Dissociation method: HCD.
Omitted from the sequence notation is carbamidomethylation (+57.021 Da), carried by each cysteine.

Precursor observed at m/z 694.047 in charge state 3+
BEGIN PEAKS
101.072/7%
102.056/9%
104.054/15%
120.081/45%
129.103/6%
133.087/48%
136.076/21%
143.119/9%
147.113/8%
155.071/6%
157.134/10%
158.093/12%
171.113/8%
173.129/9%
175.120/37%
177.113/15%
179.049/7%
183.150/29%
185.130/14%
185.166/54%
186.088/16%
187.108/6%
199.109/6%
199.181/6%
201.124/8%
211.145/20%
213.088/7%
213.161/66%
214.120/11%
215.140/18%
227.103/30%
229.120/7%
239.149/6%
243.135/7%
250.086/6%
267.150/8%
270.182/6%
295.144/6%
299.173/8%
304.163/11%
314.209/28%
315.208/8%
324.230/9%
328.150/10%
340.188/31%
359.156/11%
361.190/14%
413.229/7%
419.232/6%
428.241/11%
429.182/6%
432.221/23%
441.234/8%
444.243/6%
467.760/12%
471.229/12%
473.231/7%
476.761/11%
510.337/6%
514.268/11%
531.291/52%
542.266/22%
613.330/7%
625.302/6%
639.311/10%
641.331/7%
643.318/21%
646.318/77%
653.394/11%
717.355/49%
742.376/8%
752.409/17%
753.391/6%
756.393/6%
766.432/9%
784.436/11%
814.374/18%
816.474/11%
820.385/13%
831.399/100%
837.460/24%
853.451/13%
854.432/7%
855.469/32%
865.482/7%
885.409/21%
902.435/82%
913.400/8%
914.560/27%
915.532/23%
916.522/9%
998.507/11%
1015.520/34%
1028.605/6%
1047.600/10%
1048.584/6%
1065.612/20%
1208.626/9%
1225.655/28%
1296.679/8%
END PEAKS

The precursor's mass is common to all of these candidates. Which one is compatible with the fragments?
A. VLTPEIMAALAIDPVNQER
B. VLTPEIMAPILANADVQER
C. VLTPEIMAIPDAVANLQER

B fits best. Looking at matched b and y ions, we get 12 for A, 17 for B and 13 for C.

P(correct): 0.99
What each peak is: 175.120: y1, 304.163: y2, 432.221: y3, 531.291: y4, 646.318: y5, 717.355: y6, 831.399: y7, 902.435: y8, 1015.520: y9, 1225.655: y11, 613.330: y11 2+, 213.161: b2, 314.209: b3, 653.394: b6, 784.436: b7, 855.469: b8, 1065.612: b10, 158.093: y1-NH3, 514.268: y4-NH3, 814.374: y7-NH3, 885.409: y8-NH3, 1208.626: y11-NH3, 837.460: b8-H2O, 1047.600: b10-H2O, 185.166: a2, 157.134: int LA-CO, 171.113: int TP-CO, 183.150: int PI-CO, 185.130: int LA, 186.088: int AN, 199.109: int TP, 211.145: int PI, 215.140: int LT, 227.103: int PE, 243.135: int EI, 299.173: int LAN, 324.230: int PIL, 328.150: int TPE, 340.188: int PEI, 441.234: int LTPE, 471.229: int PEIM, 542.266: int PEIMA, 101.072: Imm-Q, 102.056: Imm-E, 104.054: Imm-M